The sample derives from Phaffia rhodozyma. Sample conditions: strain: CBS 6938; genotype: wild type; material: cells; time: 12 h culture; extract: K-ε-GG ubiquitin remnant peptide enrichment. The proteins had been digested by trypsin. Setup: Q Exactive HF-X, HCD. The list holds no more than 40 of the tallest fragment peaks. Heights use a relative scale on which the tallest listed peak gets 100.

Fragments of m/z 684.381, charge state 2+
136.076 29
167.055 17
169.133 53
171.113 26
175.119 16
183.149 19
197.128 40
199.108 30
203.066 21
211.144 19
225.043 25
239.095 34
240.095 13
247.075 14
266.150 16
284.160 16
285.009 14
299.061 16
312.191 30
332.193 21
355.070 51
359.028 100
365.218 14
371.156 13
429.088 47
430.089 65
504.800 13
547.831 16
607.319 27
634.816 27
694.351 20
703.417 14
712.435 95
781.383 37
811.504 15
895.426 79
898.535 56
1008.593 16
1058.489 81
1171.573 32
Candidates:
  SDAPVSVPLAVGQK (prob. 99%)
Modified residues: none
Theoretical neutral mass: 1366.7456 Da
Cleavages seen: 7 of 13
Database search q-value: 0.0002
Neutral mass: 1366.747 Da
Order not shown by the fragments: S1-D2, P8-V11, G12-K14
Assignments:
* 332.193 = y3
* 712.435 = y7
* 811.504 = y8
* 898.535 = y9
* 547.831 = y11^2
* 203.066 = b2
* 371.156 = b4
Probably co-isolated: TPLYNSSPFTSR (2+, m/z 685.34): y1 175.119, b2 199.108, b3 312.191, y5 607.319, y6 694.351, y7 781.383, y8 895.426, y9 1058.489, y10 1171.573